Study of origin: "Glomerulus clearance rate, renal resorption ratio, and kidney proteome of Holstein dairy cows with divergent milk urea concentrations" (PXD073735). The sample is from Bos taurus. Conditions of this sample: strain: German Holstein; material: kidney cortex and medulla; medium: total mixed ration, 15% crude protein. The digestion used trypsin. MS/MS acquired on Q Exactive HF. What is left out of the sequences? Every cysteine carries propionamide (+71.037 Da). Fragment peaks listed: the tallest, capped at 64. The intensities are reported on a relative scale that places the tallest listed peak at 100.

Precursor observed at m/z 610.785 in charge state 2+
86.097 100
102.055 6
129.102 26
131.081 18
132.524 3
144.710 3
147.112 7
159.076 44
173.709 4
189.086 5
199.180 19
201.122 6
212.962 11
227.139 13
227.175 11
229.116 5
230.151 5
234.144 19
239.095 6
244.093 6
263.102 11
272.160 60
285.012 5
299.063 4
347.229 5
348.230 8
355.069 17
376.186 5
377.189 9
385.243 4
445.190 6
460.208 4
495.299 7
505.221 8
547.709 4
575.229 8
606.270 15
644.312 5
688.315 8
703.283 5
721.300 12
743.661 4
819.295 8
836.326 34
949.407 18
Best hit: SALLDDTKDQD
Confidence: secure
Modified residues: none
Calculated monoisotopic mass: 1219.5568 Da
Backbone bonds with an ion: 6 of 10
Protein match: Glutaredoxin-related protein 5, mitochondrial (GLRX5, A6QLZ6)
Position in protein: 146-156
Peptide ends: one end was not made by the enzyme
Matched peaks: y(4) at 505.22, y(5) at 606.27, y(6) at 721.30, y(7) at 836.33, y(8) at 949.41, b(2) at 159.08, b(3) at 272.16, b(4) at 385.24, y(2)-H2O at 244.09, y(6)-H2O at 703.28, y(7)-NH3 at 819.30, a(2) at 131.08, internal LL-CO at 199.18, internal LD-CO at 201.12, internal LL at 227.18, internal LD at 229.12, internal TK at 230.15, internal LDDT at 445.19, Imm-L/I at 86.10